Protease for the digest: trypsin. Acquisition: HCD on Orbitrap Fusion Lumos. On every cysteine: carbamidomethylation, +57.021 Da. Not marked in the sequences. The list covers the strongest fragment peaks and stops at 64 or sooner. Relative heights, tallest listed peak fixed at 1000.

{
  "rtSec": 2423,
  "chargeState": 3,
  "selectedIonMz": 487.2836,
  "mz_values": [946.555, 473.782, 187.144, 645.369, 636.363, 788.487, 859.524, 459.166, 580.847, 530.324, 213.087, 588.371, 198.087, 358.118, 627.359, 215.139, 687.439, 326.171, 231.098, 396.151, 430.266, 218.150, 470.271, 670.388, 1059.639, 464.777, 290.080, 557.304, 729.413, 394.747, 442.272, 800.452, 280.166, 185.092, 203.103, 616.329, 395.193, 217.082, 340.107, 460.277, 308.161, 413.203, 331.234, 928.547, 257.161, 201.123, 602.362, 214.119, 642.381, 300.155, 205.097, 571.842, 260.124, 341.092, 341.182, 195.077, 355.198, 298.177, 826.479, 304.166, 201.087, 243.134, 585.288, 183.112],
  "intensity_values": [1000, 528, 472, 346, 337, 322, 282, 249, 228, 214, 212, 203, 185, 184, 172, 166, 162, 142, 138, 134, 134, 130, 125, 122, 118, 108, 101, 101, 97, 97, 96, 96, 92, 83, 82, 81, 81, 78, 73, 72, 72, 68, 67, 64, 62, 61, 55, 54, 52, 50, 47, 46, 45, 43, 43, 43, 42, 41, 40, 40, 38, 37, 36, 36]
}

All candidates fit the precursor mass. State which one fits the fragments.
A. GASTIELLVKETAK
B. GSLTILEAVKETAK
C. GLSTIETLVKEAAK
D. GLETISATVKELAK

D - GLETISATVKELAK.

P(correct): 0.99
Ion assignments:
218.15  y2
331.23  y3
460.28  y4
588.37  y5
687.44  y6
788.49  y7
394.75  y7^2
859.52  y8
430.27  y8^2
946.56  y9
473.78  y9^2
1059.64  y10
530.32  y10^2
580.85  y11^2
645.37  y12^2
300.16  b3
201.12  y2-NH3
928.55  y9-H2O
464.78  y9-H2O^2
571.84  y11-H2O^2
636.36  y12-H2O^2
187.14  internal-TI-CO
203.10  internal-ET-CO
213.09  internal-ET-H2O
215.14  internal-TI
231.10  internal-ET
243.13  internal-LE
260.12  internal-SAT